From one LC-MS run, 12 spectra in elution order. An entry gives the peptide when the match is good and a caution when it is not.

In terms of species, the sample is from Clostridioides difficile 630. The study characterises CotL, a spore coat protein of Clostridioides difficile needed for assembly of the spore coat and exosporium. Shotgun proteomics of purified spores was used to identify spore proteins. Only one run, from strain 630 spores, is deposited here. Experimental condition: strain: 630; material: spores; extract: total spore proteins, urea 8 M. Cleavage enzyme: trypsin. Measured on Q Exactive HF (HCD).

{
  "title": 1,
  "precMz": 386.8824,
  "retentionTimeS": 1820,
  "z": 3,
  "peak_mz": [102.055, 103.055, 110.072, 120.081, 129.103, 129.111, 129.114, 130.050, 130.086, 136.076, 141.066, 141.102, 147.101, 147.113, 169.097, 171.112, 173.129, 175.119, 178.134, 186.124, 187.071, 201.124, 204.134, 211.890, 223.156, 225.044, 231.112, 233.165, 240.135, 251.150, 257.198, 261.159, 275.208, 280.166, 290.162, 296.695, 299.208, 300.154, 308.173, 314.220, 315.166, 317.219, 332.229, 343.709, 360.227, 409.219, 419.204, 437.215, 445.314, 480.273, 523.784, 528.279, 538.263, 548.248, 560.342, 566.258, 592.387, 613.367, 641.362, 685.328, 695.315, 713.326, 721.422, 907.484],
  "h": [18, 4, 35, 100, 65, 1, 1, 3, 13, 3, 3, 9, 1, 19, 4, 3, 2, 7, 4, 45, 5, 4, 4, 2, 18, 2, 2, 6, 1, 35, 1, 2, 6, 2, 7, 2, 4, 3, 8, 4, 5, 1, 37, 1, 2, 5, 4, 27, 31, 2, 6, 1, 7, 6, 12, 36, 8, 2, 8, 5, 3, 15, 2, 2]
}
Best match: HLGEEFLGKK as its M+1 isotope
Confidence in the match: very high, 99%
PTMs: none
Molecular formula: C53H84N14O15
Calculated monoisotopic mass: 1156.6241 Da
Bonds covered: 8 of 9
Source protein: ATP-binding protein (CD630_14170, Q18BT6)
Assigned peaks:
102.055,imm E
110.072,imm H
120.081,imm F
129.103,y1-H2O
130.086,y1-NH3
147.113,y1
171.112,internal LG
186.124,internal GK
187.071,internal GE
233.165,internal FL-CO
251.150,b2
257.198,y2-H2O
261.159,internal FL
275.208,y2
290.162,b3-H2O
296.695,y5²⁺
299.208,internal LGK
300.154,internal LGE
308.173,b3
314.220,y3-H2O
332.229,y3
409.219,a4
419.204,b4-H2O
437.215,b4
445.314,y4
538.263,a5
548.248,b5-H2O
566.258,b5
592.387,y5
685.328,a6
695.315,b6-H2O
713.326,b6
721.422,y6
907.484,y8

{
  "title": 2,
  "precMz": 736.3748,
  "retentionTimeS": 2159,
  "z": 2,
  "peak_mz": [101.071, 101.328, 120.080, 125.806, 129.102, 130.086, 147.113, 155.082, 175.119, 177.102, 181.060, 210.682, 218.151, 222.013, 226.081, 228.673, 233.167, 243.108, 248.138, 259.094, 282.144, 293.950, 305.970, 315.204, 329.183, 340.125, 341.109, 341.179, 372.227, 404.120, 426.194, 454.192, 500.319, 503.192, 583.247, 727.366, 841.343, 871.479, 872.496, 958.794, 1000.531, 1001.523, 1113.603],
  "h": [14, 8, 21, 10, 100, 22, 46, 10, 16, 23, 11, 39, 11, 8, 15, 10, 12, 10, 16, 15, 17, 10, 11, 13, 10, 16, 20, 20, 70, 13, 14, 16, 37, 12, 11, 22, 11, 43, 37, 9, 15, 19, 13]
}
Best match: QNDLEEEIKGPAK as its M+1 isotope
Confidence in the match: very high, 99%
PTMs: none
Molecular formula: C62H103N17O24
Calculated monoisotopic mass: 1469.7362 Da
Bonds covered: 9 of 12
Source protein: Glycine--tRNA ligase beta subunit (glyS, Q182B8)
Assigned peaks:
101.071,a1
129.102,y1-H2O
130.086,y1-NH3
147.113,y1
155.082,internal GP
218.151,y2
226.081,b2-NH3
243.108,b2
259.094,internal EE
315.204,y3
340.125,b3-H2O
341.109,b3-NH3
372.227,y4
454.192,b4-NH3
500.319,y5
583.247,b5-NH3
727.366,parent-NH3²⁺
871.479,y8
1000.531,y9
1113.603,y10

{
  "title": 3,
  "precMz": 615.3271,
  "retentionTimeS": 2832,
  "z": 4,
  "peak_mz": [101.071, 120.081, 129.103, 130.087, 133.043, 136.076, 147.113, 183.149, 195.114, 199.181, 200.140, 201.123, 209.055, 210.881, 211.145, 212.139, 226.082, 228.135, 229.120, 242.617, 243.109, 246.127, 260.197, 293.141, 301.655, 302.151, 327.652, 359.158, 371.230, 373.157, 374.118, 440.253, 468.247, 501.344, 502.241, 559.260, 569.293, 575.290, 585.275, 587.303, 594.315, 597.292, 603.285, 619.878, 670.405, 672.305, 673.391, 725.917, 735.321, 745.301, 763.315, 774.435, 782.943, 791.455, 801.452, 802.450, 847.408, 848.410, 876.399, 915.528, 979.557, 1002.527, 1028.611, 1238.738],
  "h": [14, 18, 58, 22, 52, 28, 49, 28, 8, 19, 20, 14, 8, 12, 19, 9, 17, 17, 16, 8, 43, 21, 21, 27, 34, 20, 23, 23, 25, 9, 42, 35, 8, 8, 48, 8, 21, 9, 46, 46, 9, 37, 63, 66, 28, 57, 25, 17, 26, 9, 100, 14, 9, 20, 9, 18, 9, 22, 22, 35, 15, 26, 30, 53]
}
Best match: RSNSGTC(+57.02)INQTPIINKGDQIIK as its M+1 isotope
Confidence in the match: very high, 99%
PTMs: carbamidomethylation on C7
Molecular formula: C102H177N33O35S
Calculated monoisotopic mass: 2456.2806 Da
Bonds covered: 12 of 21
Source protein: DNA-directed RNA polymerase subunit beta (rpoB, Q18CF1)
Assigned peaks:
101.071,imm Q
129.103,y1-H2O
130.087,y1-NH3
133.043,imm C(cam)
147.113,y1
183.149,internal PI-CO
200.140,internal IN-CO
211.145,internal PI
228.135,internal IN
242.617,b5-H2O²⁺
243.109,b5-NH3²⁺
260.197,y2
293.141,b6-H2O²⁺
302.151,b6²⁺
373.157,b7-H2O²⁺
440.253,internal QTPI
501.344,y4
502.241,b5
575.290,a6
585.275,b6-H2O
603.285,b6
619.878,y11²⁺
670.405,y12²⁺
673.391,y6
725.917,y13-NH3²⁺
735.321,a7
745.301,b7-H2O
763.315,b7
782.943,y14-NH3²⁺
791.455,y14²⁺
848.410,a8
876.399,b8
915.528,y8
1028.611,y9
1238.738,y11

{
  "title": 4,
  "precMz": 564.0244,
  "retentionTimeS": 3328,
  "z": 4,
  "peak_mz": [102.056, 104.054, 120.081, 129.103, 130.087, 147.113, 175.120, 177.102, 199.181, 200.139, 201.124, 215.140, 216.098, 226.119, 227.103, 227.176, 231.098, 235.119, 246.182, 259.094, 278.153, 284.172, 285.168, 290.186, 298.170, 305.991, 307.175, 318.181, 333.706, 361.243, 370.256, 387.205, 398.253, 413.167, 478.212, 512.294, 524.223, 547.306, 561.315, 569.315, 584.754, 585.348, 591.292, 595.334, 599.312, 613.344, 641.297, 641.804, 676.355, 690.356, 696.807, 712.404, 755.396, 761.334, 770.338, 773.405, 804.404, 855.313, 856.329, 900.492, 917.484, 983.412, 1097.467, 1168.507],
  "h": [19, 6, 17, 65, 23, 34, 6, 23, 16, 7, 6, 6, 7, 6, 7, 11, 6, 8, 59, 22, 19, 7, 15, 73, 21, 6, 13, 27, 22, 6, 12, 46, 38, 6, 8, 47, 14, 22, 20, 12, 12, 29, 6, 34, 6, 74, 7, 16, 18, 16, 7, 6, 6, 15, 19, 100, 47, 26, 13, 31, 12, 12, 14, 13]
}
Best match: RAGINTVEELANKSEDDMMK as its M+2 isotope
Confidence in the match: very high, 99%
PTMs: none
Molecular formula: C91H155N27O35S2
Calculated monoisotopic mass: 2250.0620 Da
Bonds covered: 13 of 19
Source protein: DNA-directed RNA polymerase subunit alpha (rpoA, Q18CI5)
Assigned peaks:
102.056,imm E
104.054,imm M
129.103,y1-H2O
130.087,y1-NH3
147.113,y1
278.153,y2
285.168,b3
298.170,b6-H2O²⁺
307.175,b6²⁺
370.256,a4
398.253,b4
512.294,b5
524.223,y4
584.754,y10²⁺
585.348,a6
595.334,b6-H2O
613.344,b6
641.297,y11²⁺
641.804,y11²⁺ iso1
696.807,y12-H2O²⁺
712.404,b7
761.334,y13-H2O²⁺
770.338,y13²⁺
855.313,y7
983.412,y8
1097.467,y9
1168.507,y10

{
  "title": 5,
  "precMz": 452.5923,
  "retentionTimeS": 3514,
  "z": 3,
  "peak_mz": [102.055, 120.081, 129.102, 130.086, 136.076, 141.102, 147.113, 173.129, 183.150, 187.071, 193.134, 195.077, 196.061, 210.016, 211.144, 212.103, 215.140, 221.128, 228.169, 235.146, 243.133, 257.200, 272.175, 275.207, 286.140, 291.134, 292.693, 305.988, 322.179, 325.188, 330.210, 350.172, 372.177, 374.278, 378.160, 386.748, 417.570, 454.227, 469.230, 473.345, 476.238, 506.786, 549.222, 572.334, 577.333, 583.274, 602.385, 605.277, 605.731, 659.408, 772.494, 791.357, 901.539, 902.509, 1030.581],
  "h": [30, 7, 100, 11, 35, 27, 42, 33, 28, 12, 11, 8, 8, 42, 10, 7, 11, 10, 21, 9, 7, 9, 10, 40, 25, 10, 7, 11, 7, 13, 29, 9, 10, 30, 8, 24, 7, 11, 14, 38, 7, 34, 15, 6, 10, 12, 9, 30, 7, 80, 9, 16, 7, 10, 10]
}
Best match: NPIEEIGEVVKK as its M+1 isotope
Confidence in the match: very high, 99%
PTMs: none
Molecular formula: C60H103N15O20
Calculated monoisotopic mass: 1353.7504 Da
Bonds covered: 10 of 11
Source protein: Serine-pyruvate aminotransferase (CD630_09940, Q18AJ4)
Assigned peaks:
102.055,imm E
129.102,y1-H2O
130.086,y1-NH3
147.113,y1
183.150,internal PI-CO
187.071,internal GE
195.077,b2-NH3
211.144,internal PI
212.103,b2
215.140,internal IE-CO
228.169,internal VK
243.133,internal IE
257.200,y2-H2O
275.207,y2
286.140,internal GEV
292.693,y5-H2O²⁺
325.188,b3
330.210,y6²⁺
372.177,internal IEE
374.278,y3
386.748,y7²⁺
454.227,b4
469.230,internal PIEE
473.345,y4
506.786,y9-H2O²⁺
572.334,y10²⁺
583.274,b5
602.385,y5
659.408,y6
772.494,y7
901.539,y8
1030.581,y9

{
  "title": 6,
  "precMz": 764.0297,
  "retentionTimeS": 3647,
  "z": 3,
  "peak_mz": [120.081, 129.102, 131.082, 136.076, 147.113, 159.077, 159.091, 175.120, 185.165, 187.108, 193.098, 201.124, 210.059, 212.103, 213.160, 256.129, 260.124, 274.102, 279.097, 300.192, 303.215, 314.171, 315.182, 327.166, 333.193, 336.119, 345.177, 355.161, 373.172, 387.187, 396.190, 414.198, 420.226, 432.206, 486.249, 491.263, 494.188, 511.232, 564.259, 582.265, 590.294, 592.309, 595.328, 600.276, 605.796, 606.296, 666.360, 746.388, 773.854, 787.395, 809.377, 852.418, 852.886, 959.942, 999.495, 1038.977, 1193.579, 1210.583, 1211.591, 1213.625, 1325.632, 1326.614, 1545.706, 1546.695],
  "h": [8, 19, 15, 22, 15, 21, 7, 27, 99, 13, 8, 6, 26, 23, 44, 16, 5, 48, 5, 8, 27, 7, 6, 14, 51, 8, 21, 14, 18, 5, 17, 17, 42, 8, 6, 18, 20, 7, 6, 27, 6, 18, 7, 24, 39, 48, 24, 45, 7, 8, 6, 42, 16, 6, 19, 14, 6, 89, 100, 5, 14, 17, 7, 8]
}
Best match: VLSADVSAGYDPN(+0.98)FGEAYEKR as its M+1 isotope
Confidence in the match: high, 90%
PTMs: deamidation on N13
Molecular formula: C101H149N25O36
Calculated monoisotopic mass: 2288.0597 Da
Bonds covered: 15 of 20
Source protein: M18 family aminopeptidase (CD630_10720, Q18AS5)
Assigned peaks:
120.081,imm F
131.082,internal SA-CO
136.076,imm Y
159.077,internal SA
175.120,y1
185.165,a2
187.108,internal VS
201.124,internal LS
213.160,b2
300.192,b3
303.215,y2
336.119,internal GYD
373.172,internal SADV
486.249,b5
595.328,y4
606.296,y10²⁺
666.360,y5
773.854,y13²⁺
809.377,y14²⁺
852.418,y7
852.886,y15²⁺
959.942,y17²⁺
999.495,y8
1038.977,y19²⁺
1193.579,y10-H2O
1211.591,y10
1326.614,y11
1546.695,y13

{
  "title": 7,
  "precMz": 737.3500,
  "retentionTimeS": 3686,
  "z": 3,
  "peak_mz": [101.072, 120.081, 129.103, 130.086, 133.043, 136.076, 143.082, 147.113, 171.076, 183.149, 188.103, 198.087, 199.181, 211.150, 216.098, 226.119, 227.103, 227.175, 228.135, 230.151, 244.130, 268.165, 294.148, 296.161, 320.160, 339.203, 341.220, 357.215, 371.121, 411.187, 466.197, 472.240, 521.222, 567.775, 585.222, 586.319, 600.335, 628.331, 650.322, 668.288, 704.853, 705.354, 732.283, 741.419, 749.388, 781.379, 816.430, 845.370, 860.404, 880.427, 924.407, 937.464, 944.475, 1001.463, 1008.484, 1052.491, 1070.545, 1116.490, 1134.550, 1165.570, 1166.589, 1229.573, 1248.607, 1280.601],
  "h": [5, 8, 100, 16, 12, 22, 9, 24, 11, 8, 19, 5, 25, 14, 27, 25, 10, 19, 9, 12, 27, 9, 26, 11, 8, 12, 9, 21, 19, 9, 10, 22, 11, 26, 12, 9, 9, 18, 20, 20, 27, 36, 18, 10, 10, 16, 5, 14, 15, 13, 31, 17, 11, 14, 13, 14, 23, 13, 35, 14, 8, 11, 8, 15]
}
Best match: NTAEDLKDDAQGAMVNLEM(+15.99)K as its M+1 isotope
Confidence in the match: high, 90%
PTMs: oxidation on M19
Molecular formula: C89H149N25O36S2
Calculated monoisotopic mass: 2208.0038 Da
Bonds covered: 7 of 19
Source protein: Uncharacterized protein (CD630_21120, Q185Q3)
Assigned peaks:
101.072,imm Q
129.103,y1-H2O
130.086,y1-NH3
147.113,y1
188.103,a2
198.087,b2-H2O
216.098,b2
230.151,y2-CH4SO
294.148,y2
586.319,y5-CH4SO
650.322,y5
749.388,y6
816.430,y7-CH4SO
880.427,y7
1008.484,y9

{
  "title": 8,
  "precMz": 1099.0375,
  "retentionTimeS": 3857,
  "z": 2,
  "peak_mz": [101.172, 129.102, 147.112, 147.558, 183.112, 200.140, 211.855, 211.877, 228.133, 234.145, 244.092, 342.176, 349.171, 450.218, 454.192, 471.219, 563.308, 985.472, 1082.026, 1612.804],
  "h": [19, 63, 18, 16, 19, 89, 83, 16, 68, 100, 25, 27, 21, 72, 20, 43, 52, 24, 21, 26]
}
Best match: NINELDSNFDKTEILTDSK as its M+1 isotope
Confidence in the match: high, 85%
PTMs: none
Molecular formula: C93H150N24O37
Calculated monoisotopic mass: 2195.0594 Da
Bonds covered: 8 of 18
Source protein: Transcriptional regulator, sigma-54-dependent (CD630_04020, Q188I7)
Assigned peaks:
129.102,y1-H2O
147.112,y1
200.140,a2
228.133,b2
234.145,y2
244.092,internal NE
342.176,b3
349.171,y3
450.218,y4
454.192,b4-NH3
471.219,b4
563.308,y5

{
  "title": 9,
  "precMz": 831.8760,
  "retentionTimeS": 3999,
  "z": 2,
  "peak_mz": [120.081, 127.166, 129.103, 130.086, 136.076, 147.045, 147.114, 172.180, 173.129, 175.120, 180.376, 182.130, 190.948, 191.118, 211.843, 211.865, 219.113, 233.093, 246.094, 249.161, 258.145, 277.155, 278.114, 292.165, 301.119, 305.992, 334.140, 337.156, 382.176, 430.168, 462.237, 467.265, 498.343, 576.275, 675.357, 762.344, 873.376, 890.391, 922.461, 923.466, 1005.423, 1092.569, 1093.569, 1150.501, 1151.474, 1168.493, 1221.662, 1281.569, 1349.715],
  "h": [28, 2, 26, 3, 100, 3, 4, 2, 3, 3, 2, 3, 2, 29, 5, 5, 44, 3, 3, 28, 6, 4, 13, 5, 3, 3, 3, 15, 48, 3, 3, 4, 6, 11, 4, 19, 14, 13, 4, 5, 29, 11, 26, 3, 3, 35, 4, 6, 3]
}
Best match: AFYIYN(+0.98)QGENWEK
Confidence in the match: very high, 98%
PTMs: deamidation on N6
Molecular formula: C78H103N17O24
Calculated monoisotopic mass: 1661.7362 Da
Bonds covered: 9 of 12
Source protein: Alpha/beta hydrolase (CD630_21810, Q185W9)
Assigned peaks:
120.081,imm F
129.103,y1-H2O
130.086,y1-NH3
136.076,imm Y
147.114,y1
191.118,a2
219.113,b2
249.161,internal YI-CO
258.145,y2-H2O
277.155,internal YI
382.176,b3
462.237,y3
576.275,y4
762.344,y6
873.376,y7-NH3
890.391,y7
1005.423,y8
1150.501,y9-H2O
1151.474,y9-NH3
1168.493,y9
1281.569,y10

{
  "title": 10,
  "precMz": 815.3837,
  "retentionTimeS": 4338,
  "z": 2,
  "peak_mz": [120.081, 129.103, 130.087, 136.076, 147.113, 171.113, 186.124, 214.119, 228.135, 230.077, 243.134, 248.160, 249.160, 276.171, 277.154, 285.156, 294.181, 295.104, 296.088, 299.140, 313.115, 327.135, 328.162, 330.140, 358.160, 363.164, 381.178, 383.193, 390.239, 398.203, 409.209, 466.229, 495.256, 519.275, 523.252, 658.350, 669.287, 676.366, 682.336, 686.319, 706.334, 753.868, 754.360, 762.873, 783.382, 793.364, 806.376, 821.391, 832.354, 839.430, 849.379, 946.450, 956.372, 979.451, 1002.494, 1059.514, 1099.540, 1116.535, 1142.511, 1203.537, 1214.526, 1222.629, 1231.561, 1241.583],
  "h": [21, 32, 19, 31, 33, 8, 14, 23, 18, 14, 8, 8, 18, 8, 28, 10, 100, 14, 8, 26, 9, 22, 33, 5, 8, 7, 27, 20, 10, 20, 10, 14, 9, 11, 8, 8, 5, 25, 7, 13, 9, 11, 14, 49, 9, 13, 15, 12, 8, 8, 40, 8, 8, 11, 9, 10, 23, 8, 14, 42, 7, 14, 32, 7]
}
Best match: (+43.01)-GINVPC(+57.02)YTYGVDTK
Confidence in the match: moderate, 80%
Assigned peaks:
129.103,y1-H2O
130.087,y1-NH3
136.076,imm Y
147.113,y1
186.124,a2
214.119,b2
248.160,y2
328.162,b3
383.193,y7-H2O²⁺
519.275,y5
682.336,y6
783.382,y7
806.376,parent-H2O²⁺
946.450,y8
1203.537,y10

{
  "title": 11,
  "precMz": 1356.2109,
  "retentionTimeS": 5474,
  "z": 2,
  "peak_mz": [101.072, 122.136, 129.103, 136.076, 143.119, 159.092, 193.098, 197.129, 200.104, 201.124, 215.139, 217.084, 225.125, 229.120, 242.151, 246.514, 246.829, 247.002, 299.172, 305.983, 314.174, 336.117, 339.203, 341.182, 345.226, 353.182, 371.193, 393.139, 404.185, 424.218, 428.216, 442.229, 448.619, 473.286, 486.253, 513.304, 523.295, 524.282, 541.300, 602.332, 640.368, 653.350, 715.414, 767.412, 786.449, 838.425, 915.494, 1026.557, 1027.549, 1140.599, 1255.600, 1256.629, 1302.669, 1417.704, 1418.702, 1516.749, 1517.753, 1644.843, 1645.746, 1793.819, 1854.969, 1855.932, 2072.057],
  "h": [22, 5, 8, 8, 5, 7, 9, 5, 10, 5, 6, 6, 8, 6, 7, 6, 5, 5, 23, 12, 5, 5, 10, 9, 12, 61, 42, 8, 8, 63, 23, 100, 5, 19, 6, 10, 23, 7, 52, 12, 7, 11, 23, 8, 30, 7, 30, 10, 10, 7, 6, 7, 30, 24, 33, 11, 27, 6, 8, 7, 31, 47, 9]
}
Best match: EIQAVVDTPLQVDSSNVEALEQGLR as its M+1 isotope
Confidence in the match: high, 90%
PTMs: none
Molecular formula: C115H192N32O43
Calculated monoisotopic mass: 2709.3821 Da
Bonds covered: 13 of 24
Source protein: Methionine synthase (CD630_35960, Q181J6)
Assigned peaks:
101.072,imm Q
200.104,internal QA
201.124,internal VE-CO
215.139,a2
217.084,internal DT
225.125,b2-H2O
229.120,internal VE
242.151,internal IQ
299.172,internal QAV
314.174,internal VVD
339.203,internal PLQ
345.226,y3
353.182,b3-H2O
371.193,b3
424.218,b4-H2O
428.216,internal LEQG
442.229,b4
473.286,y4
513.304,a5
523.295,b5-H2O
541.300,b5
602.332,y5
640.368,b6
715.414,y6
786.449,y7
915.494,y8
1302.669,y12
1417.704,y13
1418.702,y13 iso1
1854.969,y17

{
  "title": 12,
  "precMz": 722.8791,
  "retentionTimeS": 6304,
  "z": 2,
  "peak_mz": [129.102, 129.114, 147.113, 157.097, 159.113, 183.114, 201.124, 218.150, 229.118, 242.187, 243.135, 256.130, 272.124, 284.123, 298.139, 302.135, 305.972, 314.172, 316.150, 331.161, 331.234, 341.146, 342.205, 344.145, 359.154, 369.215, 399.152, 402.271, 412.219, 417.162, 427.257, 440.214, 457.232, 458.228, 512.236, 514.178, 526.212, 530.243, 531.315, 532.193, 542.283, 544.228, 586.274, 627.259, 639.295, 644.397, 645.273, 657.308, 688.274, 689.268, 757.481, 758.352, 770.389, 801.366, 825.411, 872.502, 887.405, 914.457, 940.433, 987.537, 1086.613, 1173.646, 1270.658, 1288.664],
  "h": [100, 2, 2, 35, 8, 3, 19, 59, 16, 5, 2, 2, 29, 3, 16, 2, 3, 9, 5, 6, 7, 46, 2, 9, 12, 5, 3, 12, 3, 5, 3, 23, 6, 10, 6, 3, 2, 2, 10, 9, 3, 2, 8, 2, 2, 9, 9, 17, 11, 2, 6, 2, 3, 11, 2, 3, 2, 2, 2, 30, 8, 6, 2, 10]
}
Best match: (+43.01)-LDSVDDLLEAIKA
Confidence in the match: high, 90%
PTMs: carbamylation on the N-terminus
Molecular formula: C62H105N15O24
Calculated monoisotopic mass: 1443.7457 Da
Bonds covered: 11 of 12
Source protein: Alpha-subunit of electron transfer flavoprotein (etfA1, Q188I8)
Assigned peaks:
129.102,a1
157.097,b1
201.124,y2-NH3
218.150,y2
229.118,internal DL
242.187,internal IK
243.135,internal LE
272.124,b2
284.123,internal DSV-H2O
302.135,internal DSV
314.172,internal LEA
331.161,a3
331.234,y3
341.146,b3-H2O
342.205,internal DLL
344.145,internal DDL
359.154,b3
402.271,y4
417.162,internal DSVD
427.257,internal LLEA
440.214,b4-H2O
457.232,internal DDLL
458.228,b4
531.315,y5
644.397,y6
688.274,b6
757.481,y7
801.366,b7
872.502,y8
914.457,b8
987.537,y9
1086.613,y10
1173.646,y11
1270.658,y12-H2O
1288.664,y12